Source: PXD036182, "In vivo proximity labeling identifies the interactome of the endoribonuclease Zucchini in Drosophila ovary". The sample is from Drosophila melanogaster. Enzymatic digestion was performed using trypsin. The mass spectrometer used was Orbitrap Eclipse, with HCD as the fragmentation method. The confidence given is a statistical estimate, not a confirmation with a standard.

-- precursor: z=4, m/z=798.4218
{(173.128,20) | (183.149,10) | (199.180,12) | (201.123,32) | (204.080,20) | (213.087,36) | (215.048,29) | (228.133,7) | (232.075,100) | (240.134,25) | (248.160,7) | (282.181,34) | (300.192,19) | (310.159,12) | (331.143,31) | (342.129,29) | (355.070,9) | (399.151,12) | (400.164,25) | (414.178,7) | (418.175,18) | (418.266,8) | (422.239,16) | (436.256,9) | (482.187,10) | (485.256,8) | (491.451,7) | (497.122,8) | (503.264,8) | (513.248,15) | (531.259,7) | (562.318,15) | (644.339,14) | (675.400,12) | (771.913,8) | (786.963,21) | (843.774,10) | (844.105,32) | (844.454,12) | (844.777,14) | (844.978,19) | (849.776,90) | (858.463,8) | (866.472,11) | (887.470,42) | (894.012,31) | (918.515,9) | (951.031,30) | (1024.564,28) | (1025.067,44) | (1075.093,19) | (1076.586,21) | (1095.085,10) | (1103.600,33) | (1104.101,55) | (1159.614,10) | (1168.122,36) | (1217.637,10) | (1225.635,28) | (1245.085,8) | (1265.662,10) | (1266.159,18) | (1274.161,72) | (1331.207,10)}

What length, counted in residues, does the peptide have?
A total of 29 residues.

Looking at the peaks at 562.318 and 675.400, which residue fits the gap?
Gap 113.082: leucine or isoleucine (L/I), residue mass 113.084.

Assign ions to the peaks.
201.123 [y4-NH3++], 204.080 [a2], 213.087 [int PD], 228.133 [int NI], 232.075 [b2], 248.160 [y2], 282.181 [int VSI-H2O], 300.192 [int VSI], 331.143 [b3], 342.129 [int PDE], 399.151 [int PDEG], 400.164 [b4-H2O], 418.175 [b4], 418.266 [y4], 503.264 [a5], 513.248 [b5-H2O], 531.259 [b5], 562.318 [y6], 644.339 [b6], 675.400 [y7], 786.963 [y14++], 849.776 [y23+++], 887.470 [y24+++], 894.012 [y16++], 951.031 [y17++], 1024.564 [y18++], 1025.067 [y18++ isotope], 1075.093 [y19++], 1095.085 [y20-NH3++], 1103.600 [y20++], 1104.101 [y20++ isotope], 1159.614 [y21-NH3++], 1168.122 [y21++], 1225.635 [y22++], 1274.161 [y23++]

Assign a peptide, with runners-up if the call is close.
AC(cam)VSILPDEGTFNVDNIRIC(cam)KILGSGLTK (prob. 0.99)

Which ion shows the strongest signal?
The peak at m/z 232.075 comes from b2, that is, the first 2 residues (AC), charge 1+.

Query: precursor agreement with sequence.
The m/z should be 798.4204 in theory, so the error is +1.7 ppm.

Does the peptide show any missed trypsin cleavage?
No cut occurred after R18 and K21, so the count is 2.

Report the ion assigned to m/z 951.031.
The m/z 951.031 peak is y17++, meaning the last 17 residues (NVDNIRICKILGSGLTK), charge 2+.